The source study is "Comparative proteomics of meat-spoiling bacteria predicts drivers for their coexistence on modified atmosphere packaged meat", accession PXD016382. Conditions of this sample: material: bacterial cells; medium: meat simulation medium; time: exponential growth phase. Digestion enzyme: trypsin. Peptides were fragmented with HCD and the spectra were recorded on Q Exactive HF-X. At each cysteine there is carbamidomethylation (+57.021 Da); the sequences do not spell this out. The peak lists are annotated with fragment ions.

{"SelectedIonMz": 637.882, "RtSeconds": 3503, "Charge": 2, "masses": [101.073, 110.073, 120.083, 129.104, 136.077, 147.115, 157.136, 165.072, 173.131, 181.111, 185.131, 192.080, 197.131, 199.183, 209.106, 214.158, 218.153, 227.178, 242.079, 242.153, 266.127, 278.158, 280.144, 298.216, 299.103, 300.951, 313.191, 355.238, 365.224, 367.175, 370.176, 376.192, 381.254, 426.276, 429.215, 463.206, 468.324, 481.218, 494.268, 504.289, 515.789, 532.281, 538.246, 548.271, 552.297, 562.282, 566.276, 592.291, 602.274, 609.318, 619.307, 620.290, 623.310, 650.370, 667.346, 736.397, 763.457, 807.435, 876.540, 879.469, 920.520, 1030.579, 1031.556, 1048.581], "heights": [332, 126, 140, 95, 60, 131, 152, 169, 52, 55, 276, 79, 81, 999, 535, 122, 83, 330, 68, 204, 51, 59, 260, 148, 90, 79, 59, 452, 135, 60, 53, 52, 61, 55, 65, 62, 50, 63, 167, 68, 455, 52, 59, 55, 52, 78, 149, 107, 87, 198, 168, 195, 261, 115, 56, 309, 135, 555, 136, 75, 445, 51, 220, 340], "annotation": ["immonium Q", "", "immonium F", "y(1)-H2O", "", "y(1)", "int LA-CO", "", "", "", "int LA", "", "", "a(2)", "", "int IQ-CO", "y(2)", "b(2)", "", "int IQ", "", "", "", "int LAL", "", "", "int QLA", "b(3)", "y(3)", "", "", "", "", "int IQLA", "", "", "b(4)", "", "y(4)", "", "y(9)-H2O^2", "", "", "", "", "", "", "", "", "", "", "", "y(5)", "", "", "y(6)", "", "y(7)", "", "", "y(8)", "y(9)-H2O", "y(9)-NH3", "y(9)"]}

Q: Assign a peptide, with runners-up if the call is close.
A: LIQLALEEFAK
Estimated probability: 99%